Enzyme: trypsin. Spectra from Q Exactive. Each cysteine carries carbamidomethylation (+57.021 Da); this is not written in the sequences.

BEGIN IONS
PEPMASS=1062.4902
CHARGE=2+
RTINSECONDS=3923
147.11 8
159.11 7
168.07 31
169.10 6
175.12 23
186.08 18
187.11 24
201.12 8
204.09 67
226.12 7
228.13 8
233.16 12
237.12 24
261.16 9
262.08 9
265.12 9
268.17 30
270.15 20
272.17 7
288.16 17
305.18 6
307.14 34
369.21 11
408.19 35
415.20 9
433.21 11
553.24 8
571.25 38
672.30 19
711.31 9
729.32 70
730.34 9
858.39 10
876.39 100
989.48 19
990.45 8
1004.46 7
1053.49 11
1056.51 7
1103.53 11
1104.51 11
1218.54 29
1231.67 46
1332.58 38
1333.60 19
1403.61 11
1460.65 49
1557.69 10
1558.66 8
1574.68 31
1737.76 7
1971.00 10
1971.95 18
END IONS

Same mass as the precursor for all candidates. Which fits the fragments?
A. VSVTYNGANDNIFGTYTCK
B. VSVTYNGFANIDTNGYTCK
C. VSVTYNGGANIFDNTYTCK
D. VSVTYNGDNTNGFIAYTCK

Selected: A, VSVTYNGANDNIFGTYTCK. The b and y ions that match come to 16 for A, 10 for B, 10 for C and 9 for D.

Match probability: 0.99
Fragment annotation:
m/z 147.11: y1
m/z 307.14: y2
m/z 408.19: y3
m/z 571.25: y4
m/z 672.30: y5
m/z 729.32: y6
m/z 876.39: y7
m/z 989.48: y8
m/z 1103.53: y9
m/z 1218.54: y10
m/z 1332.58: y11
m/z 1403.61: y12
m/z 1460.65: y13
m/z 1574.68: y14
m/z 1737.76: y15
m/z 187.11: b2
m/z 553.24: y4-H2O
m/z 711.31: y6-H2O
m/z 858.39: y7-H2O
m/z 1557.69: y14-NH3
m/z 1004.46: y18-NH3^2
m/z 169.10: b2-H2O
m/z 268.17: b3-H2O
m/z 369.21: b4-H2O
m/z 159.11: a2
m/z 1053.49: precursor-H2O^2
m/z 201.12: int VT
m/z 228.13: int NI
m/z 233.16: int IF-CO
m/z 237.12: int TY-CO
m/z 261.16: int IF
m/z 262.08: int TC
m/z 265.12: int TY
m/z 270.15: int SVT-H2O
m/z 288.16: int SVT